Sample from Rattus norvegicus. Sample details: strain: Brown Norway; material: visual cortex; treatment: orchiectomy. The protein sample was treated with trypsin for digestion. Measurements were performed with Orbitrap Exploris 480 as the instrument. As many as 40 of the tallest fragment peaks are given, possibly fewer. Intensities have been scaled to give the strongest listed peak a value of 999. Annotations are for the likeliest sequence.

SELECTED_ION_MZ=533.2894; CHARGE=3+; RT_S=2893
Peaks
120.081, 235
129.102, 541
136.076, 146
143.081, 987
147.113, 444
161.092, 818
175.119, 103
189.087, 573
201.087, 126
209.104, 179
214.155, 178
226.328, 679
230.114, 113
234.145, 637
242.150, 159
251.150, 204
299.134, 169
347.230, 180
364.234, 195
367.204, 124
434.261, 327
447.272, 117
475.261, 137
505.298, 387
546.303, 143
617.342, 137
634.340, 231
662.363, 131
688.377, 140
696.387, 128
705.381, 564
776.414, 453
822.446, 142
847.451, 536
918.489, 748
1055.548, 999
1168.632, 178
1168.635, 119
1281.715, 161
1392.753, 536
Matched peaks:
129.102	y1-H2O
143.081	int AA
147.113	y1
161.092	a2
189.087	b2
201.087	int AE
209.104	int HA
214.155	int QL-CO
230.114	int TQ
234.145	y2
242.150	int QL
251.150	int LH
299.134	b3-H2O
347.230	y3
364.234	int LLH
367.204	b7-H2O 2+
434.261	y4
505.298	y5
634.340	y6
662.363	b6-H2O
696.387	y14-H2O 2+
705.381	y7
776.414	y8
822.446	b8
847.451	y9
918.489	y10
1055.548	y11
1168.632	y12
1281.715	y13
1392.753	y14-NH3
First choice: STQLLHAAAAEASLSK (0.99)
Modified residues: none; Backbone bonds with an ion: 14 of 15; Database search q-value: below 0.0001; Residues whose order the peaks leave open: S1-T2